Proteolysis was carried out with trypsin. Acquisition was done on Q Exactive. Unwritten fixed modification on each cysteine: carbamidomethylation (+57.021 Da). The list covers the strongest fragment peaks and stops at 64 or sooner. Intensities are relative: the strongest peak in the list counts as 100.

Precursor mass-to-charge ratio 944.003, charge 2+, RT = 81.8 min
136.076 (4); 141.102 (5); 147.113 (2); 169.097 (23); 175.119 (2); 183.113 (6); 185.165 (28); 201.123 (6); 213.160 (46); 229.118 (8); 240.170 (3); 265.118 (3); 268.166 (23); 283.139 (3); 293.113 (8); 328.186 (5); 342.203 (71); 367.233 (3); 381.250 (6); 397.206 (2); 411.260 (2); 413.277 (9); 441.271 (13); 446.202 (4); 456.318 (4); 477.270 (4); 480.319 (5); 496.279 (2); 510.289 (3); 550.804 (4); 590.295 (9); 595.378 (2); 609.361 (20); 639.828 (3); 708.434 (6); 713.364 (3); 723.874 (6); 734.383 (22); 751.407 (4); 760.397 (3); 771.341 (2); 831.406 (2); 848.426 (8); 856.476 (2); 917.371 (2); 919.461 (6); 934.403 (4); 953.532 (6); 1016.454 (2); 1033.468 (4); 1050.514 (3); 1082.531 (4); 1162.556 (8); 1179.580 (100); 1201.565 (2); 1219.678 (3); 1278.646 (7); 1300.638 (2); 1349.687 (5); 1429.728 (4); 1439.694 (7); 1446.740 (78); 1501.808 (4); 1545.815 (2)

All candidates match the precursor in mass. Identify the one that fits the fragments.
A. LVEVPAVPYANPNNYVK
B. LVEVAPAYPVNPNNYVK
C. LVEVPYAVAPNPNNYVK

Option A. Matched ions (b and y): 18 for A, 12 for B and 10 for C.

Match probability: 99%
Peak identities:
1179.580  y10
1446.740  y13
342.203  b3
213.160  b2
185.165  a2
268.166  internal VPA
169.097  internal PA
734.383  y6
609.361  b6
441.271  b4
590.295  y10²⁺
413.277  a4
848.426  y7
229.118  internal VE
1162.556  y10-NH3
1278.646  y11
919.461  y8
723.874  y13²⁺
201.123  internal VE-CO
708.434  b7
328.186  internal VEV
1349.687  y12
141.102  internal PA-CO
136.076  Y immonium
446.202  internal PYAN
1082.531  y9
367.233  internal VPAV
639.828  y11²⁺
283.139  internal ANP
147.113  y1
397.206  internal EVPA
1545.815  y14
831.406  y7-NH3